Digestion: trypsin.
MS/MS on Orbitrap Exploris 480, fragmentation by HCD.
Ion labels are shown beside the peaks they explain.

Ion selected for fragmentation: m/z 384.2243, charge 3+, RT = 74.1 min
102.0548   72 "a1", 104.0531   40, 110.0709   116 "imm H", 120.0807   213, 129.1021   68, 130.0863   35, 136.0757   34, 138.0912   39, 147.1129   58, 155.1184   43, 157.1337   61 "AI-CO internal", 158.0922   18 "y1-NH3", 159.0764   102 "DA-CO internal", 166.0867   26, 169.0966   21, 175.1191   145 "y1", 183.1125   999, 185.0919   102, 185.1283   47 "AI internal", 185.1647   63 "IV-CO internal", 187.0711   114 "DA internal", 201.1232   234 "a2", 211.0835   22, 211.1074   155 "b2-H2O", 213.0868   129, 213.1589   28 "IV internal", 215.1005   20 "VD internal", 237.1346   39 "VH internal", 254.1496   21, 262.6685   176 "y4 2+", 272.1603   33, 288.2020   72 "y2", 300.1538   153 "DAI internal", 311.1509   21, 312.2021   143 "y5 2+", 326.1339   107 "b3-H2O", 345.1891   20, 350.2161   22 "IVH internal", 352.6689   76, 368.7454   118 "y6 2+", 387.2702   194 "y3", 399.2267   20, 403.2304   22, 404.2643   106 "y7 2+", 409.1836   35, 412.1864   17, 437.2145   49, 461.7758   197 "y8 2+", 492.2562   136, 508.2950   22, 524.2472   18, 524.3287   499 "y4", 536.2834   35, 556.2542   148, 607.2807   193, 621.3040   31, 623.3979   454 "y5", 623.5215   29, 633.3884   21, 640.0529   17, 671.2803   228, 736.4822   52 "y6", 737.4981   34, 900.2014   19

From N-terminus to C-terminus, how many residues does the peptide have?
Residues: 10.

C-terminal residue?
Arginine [R].

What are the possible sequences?
EVDAIVHVLR
Probability: 0.99
Not ruled out: none found

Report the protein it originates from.
Ribosome-binding ATPase YchF (ychF, Q1MDL0, Rhizobium johnstonii), residues 101 to 110; the same sequence is also encoded elsewhere (other genes: 1).

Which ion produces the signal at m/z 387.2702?
The peak at m/z 387.2702 is y3: the last 3 residues (VLR), charge 1+.

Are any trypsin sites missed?
None present.